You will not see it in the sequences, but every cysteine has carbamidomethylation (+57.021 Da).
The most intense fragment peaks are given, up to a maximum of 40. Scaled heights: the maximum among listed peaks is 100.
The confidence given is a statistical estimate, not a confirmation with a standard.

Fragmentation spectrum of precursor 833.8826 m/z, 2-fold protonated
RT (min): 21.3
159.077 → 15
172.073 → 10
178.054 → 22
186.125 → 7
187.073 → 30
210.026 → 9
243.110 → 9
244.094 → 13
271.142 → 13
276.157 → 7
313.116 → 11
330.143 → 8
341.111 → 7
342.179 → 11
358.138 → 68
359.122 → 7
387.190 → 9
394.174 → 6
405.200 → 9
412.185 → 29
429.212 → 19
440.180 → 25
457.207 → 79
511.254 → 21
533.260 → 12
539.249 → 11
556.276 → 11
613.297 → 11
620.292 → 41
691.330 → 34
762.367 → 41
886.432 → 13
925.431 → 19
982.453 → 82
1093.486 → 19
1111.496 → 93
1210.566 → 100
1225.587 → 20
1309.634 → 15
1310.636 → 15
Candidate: DAGNVVEGYAASQEEK
Confidence: 99%
Precursor mass error: +1.5 ppm | Share of listed intensity explained: 84% | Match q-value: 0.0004 | Taxon: Kuenenia stuttgartiensis | Measured neutral mass: 1665.751 Da
Peak annotations:
  159.077 a2
  172.073 int GN
  187.073 b2
  243.110 int AGN
  244.094 b3
  271.142 int GNV
  276.157 y2
  330.143 a4
  341.111 b4-NH3
  342.179 int AGNV
  358.138 b4
  387.190 y3-H2O
  405.200 y3
  429.212 a5
  440.180 b5-NH3
  457.207 b5
  533.260 y4
  539.249 b6-NH3
  556.276 b6
  620.292 y5
  691.330 y6
  762.367 y7
  925.431 y8
  982.453 y9
  1093.486 y10-H2O
  1111.496 y10
  1210.566 y11
  1309.634 y12
  1310.636 y12 iso1

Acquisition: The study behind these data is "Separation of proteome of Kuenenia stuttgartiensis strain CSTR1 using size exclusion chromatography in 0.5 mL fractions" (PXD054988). Material from Candidatus Kuenenia stuttgartensis was analysed. Experimental condition: run type: fraction series; strain: CSTR1; material: cell extract; extract: size exclusion fraction F4 (0.5 mL); fraction: F4. The proteins underwent trypsin digestion. The instrument was Orbitrap Fusion, and the fragmentation method was HCD.